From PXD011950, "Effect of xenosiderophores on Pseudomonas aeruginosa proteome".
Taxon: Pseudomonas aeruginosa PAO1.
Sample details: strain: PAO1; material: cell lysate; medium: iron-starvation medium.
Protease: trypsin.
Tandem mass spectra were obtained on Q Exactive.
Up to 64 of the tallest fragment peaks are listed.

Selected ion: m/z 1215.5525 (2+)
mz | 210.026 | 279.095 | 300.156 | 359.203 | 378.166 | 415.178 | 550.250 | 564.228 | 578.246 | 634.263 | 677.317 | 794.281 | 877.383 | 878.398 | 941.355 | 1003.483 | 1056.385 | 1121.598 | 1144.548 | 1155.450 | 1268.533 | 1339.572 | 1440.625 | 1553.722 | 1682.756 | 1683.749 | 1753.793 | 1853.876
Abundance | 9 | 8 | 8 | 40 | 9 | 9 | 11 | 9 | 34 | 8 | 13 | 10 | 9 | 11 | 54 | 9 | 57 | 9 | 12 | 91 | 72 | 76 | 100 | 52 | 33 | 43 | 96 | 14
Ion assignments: 359.20 is y3 +SPR; 634.26 is y5 +C[Carbamidomethyl]D; 794.28 is y6 +C[Carbamidomethyl]; 941.36 is y7 +F; 1056.39 is y8 +D; 1155.45 is y9 +V; 1268.53 is y10 +L; 1339.57 is y11 +A; 1440.63 is y12 +T; 1553.72 is y13 +L; 1682.76 is y14 +E; 1753.79 is y15 +A; 300.16 is b3 +LAD; 415.18 is b4 +D; 578.25 is b5 +Y; 677.32 is b6 +V; 877.38 is b8 +AE; 1144.55 is b11-H2O; 550.25 is a5; 279.10 is internal-DY; 378.17 is internal-DYV; 1683.75 is y14 iso1
Sequences that fit:
1) LADDYVAELTALVDFC[Carbamidomethyl]C[Carbamidomethyl]DSPR (almost certain)
Modifications: carbamidomethylation on C16 and carbamidomethylation on C17
Molecular formula: C104H160N26O37S2
Precursor mass error: +1.0 ppm
Explained intensity: 93%
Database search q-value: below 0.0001
Species: Pseudomonas aeruginosa
Neutral mass: 2429.090 Da